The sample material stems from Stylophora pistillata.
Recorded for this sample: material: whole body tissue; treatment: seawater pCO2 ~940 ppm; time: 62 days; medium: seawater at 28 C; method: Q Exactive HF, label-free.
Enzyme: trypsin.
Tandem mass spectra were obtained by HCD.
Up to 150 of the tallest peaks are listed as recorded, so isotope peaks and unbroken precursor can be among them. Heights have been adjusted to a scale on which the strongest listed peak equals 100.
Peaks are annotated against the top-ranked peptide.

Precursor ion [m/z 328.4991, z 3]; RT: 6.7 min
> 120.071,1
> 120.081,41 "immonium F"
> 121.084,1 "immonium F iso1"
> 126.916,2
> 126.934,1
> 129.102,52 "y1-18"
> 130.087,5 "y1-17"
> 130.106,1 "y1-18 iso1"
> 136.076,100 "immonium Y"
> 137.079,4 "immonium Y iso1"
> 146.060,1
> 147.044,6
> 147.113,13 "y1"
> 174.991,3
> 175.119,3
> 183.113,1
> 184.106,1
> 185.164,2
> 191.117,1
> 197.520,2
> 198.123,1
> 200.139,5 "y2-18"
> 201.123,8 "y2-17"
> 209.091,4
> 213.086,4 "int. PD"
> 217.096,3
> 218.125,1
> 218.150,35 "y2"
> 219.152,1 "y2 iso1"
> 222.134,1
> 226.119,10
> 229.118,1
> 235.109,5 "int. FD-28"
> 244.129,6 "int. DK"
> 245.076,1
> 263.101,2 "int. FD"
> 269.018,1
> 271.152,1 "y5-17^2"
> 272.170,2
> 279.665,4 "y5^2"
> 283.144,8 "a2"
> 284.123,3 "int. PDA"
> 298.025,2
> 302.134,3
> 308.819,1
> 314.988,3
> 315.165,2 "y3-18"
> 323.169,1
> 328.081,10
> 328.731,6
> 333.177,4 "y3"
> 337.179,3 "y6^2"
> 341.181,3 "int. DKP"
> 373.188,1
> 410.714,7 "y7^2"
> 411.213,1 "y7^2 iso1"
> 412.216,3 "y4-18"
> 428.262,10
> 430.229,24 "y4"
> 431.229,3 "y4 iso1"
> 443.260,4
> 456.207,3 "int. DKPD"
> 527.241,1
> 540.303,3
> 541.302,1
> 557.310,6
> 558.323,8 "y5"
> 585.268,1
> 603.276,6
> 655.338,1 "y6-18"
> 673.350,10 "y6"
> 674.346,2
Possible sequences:
#1 YFDKPDAK [confident, 99%]
Backbone bonds with an ion: 7 of 7
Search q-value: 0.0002
Species: Stylophora pistillata
Observed mass: 982.475 Da